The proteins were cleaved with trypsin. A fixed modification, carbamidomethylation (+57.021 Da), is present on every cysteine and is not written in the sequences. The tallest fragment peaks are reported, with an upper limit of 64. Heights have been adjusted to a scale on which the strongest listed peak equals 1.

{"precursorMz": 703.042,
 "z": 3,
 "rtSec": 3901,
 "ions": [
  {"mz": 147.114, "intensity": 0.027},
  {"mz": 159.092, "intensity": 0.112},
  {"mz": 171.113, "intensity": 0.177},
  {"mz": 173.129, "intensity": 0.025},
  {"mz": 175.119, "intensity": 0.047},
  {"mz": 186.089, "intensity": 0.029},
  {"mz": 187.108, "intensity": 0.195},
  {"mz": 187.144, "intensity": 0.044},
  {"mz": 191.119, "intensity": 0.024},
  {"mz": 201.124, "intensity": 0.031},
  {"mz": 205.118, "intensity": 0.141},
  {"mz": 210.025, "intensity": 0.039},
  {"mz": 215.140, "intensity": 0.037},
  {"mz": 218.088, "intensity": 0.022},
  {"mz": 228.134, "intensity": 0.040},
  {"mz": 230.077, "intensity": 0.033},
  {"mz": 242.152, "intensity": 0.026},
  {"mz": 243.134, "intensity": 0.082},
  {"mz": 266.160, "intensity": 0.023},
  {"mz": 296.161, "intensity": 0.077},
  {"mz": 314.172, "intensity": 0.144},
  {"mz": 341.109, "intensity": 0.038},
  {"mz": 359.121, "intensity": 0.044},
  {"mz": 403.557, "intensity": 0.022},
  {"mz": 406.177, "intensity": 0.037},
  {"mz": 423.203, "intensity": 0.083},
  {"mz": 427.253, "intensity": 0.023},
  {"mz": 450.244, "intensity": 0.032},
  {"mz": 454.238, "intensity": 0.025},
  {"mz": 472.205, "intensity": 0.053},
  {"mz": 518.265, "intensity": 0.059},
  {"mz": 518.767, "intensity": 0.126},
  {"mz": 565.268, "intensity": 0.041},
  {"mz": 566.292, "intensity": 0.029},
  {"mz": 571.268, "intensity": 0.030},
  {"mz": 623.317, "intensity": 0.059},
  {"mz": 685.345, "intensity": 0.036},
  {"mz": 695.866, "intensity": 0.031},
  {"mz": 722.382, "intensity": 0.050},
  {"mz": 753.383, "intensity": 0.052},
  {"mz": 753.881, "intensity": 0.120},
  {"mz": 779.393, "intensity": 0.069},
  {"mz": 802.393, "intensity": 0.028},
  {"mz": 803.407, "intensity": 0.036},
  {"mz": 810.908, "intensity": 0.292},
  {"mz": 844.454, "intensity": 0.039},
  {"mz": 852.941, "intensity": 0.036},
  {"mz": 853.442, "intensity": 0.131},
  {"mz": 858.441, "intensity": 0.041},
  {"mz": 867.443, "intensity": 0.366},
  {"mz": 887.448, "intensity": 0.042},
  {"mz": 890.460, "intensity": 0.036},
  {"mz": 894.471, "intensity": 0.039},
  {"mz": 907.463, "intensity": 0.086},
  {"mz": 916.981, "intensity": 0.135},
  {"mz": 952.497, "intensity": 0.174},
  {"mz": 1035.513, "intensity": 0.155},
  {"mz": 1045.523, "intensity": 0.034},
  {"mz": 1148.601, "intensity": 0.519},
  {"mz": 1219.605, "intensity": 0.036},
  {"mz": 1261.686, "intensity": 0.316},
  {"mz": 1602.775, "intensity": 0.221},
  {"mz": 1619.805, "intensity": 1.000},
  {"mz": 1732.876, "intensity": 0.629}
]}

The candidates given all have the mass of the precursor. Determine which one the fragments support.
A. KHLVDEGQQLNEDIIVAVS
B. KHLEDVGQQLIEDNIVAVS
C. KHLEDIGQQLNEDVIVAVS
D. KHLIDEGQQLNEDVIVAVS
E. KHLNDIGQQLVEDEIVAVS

Candidate B. b and y ions matched: 11 for A, 15 for B, 5 for C, 4 for D and 4 for E.

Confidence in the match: almost certain, 99%
Fragment matches: 171.113 = internal VA, 187.108 = y2-H2O+, 205.118 = y2+, 215.140 = internal LE-CO, 228.134 = internal NI, 230.077 = internal DN, 243.134 = internal LE, 266.160 = b2+, 341.109 = internal EDN-H2O, 359.121 = internal EDN, 454.238 = b8++, 472.205 = internal IEDN, 518.265 = b9++, 566.292 = b10-NH3++, 623.317 = b5+, 695.866 = b12++, 722.382 = b6+, 753.383 = b13++, 779.393 = b7+, 858.441 = b15-NH3++, 907.463 = b8+, 1035.513 = b9+, 1148.601 = b10+, 1261.686 = b11+, 1602.775 = b14-NH3+, 1619.805 = b14+, 1732.876 = b15+